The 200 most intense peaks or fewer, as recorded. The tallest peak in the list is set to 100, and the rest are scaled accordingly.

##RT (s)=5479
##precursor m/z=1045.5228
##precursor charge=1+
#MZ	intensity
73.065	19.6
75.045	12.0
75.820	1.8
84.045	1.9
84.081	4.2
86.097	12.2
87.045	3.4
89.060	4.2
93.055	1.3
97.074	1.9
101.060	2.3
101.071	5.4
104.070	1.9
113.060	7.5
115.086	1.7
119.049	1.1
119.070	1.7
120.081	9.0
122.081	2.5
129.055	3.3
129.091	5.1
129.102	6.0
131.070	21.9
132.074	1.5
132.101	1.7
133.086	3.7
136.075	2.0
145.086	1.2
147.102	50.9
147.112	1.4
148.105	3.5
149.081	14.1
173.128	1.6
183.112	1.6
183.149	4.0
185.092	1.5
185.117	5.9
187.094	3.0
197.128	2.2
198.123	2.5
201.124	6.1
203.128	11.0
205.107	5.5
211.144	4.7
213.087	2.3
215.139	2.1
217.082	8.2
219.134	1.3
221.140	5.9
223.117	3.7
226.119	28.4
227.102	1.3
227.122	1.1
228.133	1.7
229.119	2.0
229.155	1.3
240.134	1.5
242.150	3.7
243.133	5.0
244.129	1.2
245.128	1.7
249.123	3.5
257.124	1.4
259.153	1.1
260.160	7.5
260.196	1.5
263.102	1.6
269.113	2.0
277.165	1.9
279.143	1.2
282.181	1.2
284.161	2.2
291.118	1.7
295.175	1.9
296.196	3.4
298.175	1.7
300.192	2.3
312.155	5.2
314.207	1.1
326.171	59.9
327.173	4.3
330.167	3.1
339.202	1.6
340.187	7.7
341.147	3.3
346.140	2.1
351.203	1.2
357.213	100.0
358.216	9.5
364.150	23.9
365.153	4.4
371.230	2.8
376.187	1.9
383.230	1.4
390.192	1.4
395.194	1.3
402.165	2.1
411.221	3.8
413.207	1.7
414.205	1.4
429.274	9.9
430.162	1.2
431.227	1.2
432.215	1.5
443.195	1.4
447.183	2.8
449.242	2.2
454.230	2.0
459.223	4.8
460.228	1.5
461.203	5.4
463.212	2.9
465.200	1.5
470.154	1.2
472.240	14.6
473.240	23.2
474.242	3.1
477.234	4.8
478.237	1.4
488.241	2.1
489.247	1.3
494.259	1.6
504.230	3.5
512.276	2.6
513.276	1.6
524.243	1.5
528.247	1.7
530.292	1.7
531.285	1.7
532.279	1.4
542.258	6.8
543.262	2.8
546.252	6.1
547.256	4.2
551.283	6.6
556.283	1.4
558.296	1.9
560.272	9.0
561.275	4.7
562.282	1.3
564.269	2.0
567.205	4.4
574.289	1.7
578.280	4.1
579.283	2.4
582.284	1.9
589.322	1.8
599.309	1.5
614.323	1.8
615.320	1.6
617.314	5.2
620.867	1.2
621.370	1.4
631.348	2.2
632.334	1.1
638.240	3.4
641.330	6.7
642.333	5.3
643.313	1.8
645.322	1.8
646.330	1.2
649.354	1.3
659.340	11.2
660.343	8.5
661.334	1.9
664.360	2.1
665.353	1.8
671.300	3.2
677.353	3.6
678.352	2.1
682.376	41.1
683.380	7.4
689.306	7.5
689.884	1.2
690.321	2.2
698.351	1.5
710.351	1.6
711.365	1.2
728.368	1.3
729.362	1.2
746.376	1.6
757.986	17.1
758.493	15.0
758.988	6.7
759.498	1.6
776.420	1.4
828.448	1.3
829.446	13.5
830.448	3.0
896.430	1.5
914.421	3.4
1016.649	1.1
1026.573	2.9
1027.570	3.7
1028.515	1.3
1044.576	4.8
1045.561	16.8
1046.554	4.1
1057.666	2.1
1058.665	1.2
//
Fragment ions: 132.10: y1 +L, 260.16: y2 +Q, 357.21: y3 +P, 472.24: y4 +D, 682.38: y6 +PL, 829.45: y7 +F, 217.08: b2 +SE, 364.15: b3 +F, 461.20: b4 +P, 574.29: b5 +L, 914.42: b8 +DPQ, 242.15: y2-18, 339.20: y3-18, 454.23: y4-18, 664.36: y6-18, 665.35: y6-17, 443.20: b4-18, 671.30: b6-18, 326.17: internal PLD, 341.15: internal DPQ, 473.24: internal FPLD, 551.28: internal PLDPQ, 84.05: imm(E-18), 86.10: imm(L/I), 101.07: imm(Q), 120.08: imm(F), 327.17: internal PLD isotope, 358.22: y3 isotope, 365.15: b3 isotope, 474.24: internal FPLD isotope, 683.38: y6 isotope, 830.45: y7 isotope
Sequence: SEFPLDPQL
ID confidence: 99%
Mods: none
Molecular formula: C48H72N10O16
Calculated mass: 1044.5128 Da
Intensity explained: 38%
Bond coverage: 7 of 8
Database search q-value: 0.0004
Organism: Homo sapiens
Measured neutral mass: 1044.516 Da
Order not shown by the fragments: S1-E2

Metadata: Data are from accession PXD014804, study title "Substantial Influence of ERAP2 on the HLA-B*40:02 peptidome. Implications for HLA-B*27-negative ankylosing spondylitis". Species sampled: Homo sapiens. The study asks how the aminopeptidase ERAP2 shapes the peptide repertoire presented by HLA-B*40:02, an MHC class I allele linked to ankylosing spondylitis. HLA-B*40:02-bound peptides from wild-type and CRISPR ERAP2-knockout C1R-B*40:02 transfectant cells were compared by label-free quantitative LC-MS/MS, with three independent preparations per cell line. The sample: strain: HMy2.C1R transfected with HLA-B*40:02; material: B lymphoblastoid cells; extract: HLA class I-bound peptides (W6/32 immunoaffinity, acid elution). Take into account that no protease digestion was applied to these peptides. Instrument: Q Exactive; fragmentation: HCD.